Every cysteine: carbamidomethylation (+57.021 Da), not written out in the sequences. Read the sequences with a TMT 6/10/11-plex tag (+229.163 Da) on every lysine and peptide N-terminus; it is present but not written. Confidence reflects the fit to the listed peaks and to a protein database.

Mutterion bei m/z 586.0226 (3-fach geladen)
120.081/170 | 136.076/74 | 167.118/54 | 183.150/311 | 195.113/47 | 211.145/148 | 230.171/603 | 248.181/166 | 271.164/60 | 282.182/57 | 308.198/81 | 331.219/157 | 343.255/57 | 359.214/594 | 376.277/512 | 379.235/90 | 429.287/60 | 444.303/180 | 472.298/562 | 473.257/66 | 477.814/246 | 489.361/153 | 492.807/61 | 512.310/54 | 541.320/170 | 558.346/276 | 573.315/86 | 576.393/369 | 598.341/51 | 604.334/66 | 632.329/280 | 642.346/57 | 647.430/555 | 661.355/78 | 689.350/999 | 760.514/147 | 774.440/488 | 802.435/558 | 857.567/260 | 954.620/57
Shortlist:
1. ELCGLPPIASLK (prob. 0.99)
Explained intensity: 85% | Backbone bonds with an ion: 11 of 11 | Protein: Inactive phospholipase C-like protein 1 (Plcl1, Q3USB7) | Observed mass: 1755.046 Da | Residues the ladder does not order: none
Peak identities:
* 167.118 = int(PP-CO)
* 183.150 = int(LP-CO)
* 195.113 = int(PP)
* 211.145 = int(LP)
* 230.171 = whole tag
* 282.182 = int(PIA)
* 308.198 = int(LPP)
* 331.219 = a1
* 359.214 = b1
* 376.277 = y1
* 379.235 = int(PPIA)
* 429.287 = y6^2
* 444.303 = a2
* 472.298 = b2
* 477.814 = y7^2
* 489.361 = y2
* 576.393 = y3
* 604.334 = a3
* 632.329 = b3
* 647.430 = y4
* 661.355 = a4
* 689.350 = b4
* 760.514 = y5
* 774.440 = a5
* 802.435 = b5
* 857.567 = y6
* 954.620 = y7

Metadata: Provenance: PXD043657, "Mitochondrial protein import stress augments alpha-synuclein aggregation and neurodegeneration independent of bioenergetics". Source organism: Mus musculus. Conditions of this sample: material: spinal cord, Triton X-100 insoluble fraction; extract: 0.5% Triton X-100 insoluble fraction. Cleavage enzyme: trypsin. What were the spectra measured on? Orbitrap Fusion Lumos.